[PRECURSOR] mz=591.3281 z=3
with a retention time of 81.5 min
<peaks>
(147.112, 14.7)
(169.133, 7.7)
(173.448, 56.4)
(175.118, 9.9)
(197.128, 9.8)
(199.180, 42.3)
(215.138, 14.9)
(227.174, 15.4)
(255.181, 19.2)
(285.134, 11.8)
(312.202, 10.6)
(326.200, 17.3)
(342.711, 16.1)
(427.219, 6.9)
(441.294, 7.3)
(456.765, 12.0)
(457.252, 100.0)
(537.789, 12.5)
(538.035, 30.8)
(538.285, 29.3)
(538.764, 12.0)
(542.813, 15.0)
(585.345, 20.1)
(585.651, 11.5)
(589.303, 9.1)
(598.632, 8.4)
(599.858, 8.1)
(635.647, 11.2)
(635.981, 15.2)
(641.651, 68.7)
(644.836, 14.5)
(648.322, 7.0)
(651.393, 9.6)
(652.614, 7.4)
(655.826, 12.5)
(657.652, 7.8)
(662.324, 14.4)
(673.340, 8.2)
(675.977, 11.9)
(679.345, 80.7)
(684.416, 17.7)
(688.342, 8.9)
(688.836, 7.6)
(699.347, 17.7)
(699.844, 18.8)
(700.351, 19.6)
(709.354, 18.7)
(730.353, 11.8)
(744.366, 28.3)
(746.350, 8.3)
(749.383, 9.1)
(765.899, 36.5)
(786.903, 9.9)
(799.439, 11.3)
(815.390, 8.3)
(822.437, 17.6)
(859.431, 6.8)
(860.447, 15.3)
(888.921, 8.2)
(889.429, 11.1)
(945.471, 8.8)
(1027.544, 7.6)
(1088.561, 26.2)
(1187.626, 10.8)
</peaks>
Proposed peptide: KLIENFDLDVKPGQR - 0.99
Modifications: none | Calculated monoisotopic mass: 1770.9628 Da | Mass error: -0.2 ppm | Explained intensity: 33% | Protein: ABC transporter ATP-binding protein (WMQ36_29865, A0ABV1DFN7) | Protein positions: 367-381 | Taxon: Enterocloster hominis | Stretches of unproven order: N5-F6, P12-Q14
Annotated peaks:
m/z 169.133: b3-18^2
m/z 175.118: y1
m/z 342.711: y6^2
m/z 456.765: y8^2
m/z 457.252: y4
m/z 585.345: y5
m/z 585.651: precursor-17^3
m/z 644.836: y11^2
m/z 684.416: y6
m/z 700.351: y12-18^2
m/z 709.354: y12^2
m/z 765.899: y13^2
m/z 799.439: y7
m/z 822.437: y14^2
m/z 860.447: b7
m/z 1027.544: y9
m/z 1088.561: b9
m/z 1187.626: b10

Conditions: Conditions of this sample: material: cell lysate; treatment: vehicle (DMSO); time: 4 h. Digestion protease: trypsin. The instrument used was Orbitrap Fusion.